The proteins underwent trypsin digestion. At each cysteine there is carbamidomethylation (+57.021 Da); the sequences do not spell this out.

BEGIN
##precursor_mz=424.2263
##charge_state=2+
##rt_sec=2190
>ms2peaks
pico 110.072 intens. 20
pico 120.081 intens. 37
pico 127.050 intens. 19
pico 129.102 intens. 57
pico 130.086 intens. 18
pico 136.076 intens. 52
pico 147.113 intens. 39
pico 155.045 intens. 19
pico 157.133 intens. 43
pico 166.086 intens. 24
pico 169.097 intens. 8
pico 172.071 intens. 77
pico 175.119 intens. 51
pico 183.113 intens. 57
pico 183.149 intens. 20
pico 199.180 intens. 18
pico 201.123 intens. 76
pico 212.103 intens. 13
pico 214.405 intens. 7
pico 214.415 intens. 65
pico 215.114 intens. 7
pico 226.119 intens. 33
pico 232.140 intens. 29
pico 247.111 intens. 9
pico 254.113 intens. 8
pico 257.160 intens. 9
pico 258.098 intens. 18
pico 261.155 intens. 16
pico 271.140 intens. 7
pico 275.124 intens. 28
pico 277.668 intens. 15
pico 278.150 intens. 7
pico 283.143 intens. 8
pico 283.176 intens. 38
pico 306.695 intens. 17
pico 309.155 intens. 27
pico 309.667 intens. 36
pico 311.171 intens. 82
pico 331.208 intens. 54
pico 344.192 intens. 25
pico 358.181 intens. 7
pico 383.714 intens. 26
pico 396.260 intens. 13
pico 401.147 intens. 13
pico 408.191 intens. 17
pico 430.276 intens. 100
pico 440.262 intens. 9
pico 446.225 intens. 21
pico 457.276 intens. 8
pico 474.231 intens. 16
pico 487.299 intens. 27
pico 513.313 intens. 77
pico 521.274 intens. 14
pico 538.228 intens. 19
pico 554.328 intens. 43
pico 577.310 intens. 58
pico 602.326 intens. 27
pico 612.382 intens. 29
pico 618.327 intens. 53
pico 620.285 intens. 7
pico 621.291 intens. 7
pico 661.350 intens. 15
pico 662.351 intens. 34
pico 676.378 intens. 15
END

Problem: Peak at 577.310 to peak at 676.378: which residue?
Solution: A residue mass of 99.068, that of valine (V), matches the observed gap of 99.068.

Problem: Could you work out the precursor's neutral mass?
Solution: The calculation (m/z − 1.00728) × 2 returns 846.438 Da.

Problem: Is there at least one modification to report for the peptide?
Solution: Yes. To be listed: oxidation on M4.

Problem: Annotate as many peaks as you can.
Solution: 175.12 is y1 +R, 232.14 is y2 +G, 331.21 is y3 +V, 430.28 is y4 +V, 577.31 is y5 +M(ox), 676.38 is y6 +V, 172.07 is b2 +GN, 271.14 is b3 +V, 215.11 is y2-NH3, 513.31 is y5-CH4SO, 612.38 is y6-CH4SO, 155.05 is b2-NH3, 254.11 is b3-NH3, 401.15 is b4-NH3

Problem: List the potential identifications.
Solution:
- GNVM(ox)VVGR - 99%

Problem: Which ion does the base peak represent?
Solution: The ion y4 accounts for m/z 430.276: the last 4 residues (VVGR), charge 1+.

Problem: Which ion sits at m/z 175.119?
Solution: That peak, m/z 175.119, is y1: the last residue (R), charge 1+.

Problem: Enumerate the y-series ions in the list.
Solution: y1, y2, y3, y4, y5 and y6.